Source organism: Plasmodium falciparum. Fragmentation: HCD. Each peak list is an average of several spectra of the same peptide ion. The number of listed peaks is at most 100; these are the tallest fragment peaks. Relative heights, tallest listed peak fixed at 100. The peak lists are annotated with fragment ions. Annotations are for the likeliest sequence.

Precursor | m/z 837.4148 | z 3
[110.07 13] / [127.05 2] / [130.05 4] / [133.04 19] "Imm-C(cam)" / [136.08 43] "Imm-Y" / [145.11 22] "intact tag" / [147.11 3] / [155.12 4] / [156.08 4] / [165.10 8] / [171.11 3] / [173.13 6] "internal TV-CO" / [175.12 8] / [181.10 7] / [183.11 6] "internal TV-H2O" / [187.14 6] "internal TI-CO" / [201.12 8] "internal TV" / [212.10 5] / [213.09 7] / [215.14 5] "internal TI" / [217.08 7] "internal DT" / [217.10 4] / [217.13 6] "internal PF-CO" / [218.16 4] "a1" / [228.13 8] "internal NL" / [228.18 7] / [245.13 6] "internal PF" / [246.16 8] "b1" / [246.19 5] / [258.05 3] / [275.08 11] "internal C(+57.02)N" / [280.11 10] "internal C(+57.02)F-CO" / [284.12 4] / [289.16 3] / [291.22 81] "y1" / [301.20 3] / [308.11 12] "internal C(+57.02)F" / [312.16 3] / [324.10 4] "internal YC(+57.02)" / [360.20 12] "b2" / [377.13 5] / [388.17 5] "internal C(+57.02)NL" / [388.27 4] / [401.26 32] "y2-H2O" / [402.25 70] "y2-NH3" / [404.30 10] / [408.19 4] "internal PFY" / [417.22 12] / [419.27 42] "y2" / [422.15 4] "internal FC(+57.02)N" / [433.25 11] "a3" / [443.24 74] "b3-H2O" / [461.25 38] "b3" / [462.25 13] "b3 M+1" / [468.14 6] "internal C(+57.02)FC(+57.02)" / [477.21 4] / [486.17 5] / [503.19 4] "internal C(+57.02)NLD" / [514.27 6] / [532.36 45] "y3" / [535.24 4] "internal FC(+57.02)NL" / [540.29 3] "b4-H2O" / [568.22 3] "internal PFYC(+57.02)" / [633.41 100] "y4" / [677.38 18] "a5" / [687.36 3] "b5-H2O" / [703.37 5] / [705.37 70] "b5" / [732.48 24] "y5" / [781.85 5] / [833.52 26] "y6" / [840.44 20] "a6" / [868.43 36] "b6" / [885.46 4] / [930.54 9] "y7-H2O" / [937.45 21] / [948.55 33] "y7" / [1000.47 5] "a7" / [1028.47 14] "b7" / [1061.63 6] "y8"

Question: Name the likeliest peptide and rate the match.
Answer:
1. (+144.10)-TNTPFYC(+57.02)FC(+57.02)NLDTVTIQK(+144.10) (prob. 99%)